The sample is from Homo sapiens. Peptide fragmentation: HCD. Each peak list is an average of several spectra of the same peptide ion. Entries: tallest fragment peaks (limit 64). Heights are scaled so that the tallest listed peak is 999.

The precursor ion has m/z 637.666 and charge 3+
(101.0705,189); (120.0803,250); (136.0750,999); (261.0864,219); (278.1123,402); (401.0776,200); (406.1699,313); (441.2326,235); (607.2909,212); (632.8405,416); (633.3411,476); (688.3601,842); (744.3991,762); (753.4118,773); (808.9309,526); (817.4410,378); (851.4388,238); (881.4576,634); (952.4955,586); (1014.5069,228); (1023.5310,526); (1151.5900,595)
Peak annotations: 136.0750 = imm. Y | 688.3601 = y12-NH3²⁺ | 753.4118 = y13²⁺ | 744.3991 = y6 | 881.4576 = y7 | 1151.5900 = y10 | 952.4955 = y8 | 808.9309 = y14-NH3²⁺ | 1023.5310 = y9 | 633.3411 = y11²⁺ 13C | 632.8405 = y11²⁺ | 278.1123 = b2 | 817.4410 = y14²⁺ | 406.1699 = b3 | 441.2326 = y7²⁺ | 261.0864 = b2-NH3 | 101.0705 = imm. Q
Proposed peptide: YNQLQLQAAHAQEQIR
Assignment confidence: 99%
PTMs: none
Explained intensity: 89%
Cleavages seen: 8 of 15